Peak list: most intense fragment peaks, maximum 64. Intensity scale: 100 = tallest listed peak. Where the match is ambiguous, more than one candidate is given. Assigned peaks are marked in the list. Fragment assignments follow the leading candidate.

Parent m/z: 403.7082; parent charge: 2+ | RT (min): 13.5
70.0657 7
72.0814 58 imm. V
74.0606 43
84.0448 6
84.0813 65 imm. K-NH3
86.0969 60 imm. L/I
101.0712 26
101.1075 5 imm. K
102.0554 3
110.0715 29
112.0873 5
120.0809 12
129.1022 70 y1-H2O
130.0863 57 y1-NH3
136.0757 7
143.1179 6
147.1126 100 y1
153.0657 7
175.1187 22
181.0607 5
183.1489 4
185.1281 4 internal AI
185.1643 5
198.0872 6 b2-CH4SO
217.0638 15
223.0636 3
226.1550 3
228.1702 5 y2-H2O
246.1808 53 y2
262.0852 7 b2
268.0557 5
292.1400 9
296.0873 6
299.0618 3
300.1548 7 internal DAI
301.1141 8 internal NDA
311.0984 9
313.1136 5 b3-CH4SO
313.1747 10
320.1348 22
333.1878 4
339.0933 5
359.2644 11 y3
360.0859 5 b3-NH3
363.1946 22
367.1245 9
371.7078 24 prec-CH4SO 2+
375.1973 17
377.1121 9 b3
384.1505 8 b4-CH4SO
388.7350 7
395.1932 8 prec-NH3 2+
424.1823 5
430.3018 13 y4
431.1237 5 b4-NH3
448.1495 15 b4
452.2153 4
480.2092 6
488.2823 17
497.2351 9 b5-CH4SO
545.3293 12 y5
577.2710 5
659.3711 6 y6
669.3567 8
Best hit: M(ox)NDAIVK, confident
Modified residues: oxidation on M1
Formula: C33H59N9O12S
Calculated monoisotopic mass: 805.4004 Da
Precursor error: +1.8 ppm
Cleavages seen: 6 of 6
Protein's organism: Acetivibrio thermocellus
Neutral mass: 805.402 Da

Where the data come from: Sample conditions: organism: SEM1b microbial consortium (Ruminiclostridium thermocellum, Coprothermobacter proteolyticus, Methanothermobacter thermautotrophicus and others); material: cells from culture; medium: spruce cellulose medium; time: 23 h. The digesting enzyme was trypsin. Instrument: Q Exactive (fragmentation by HCD).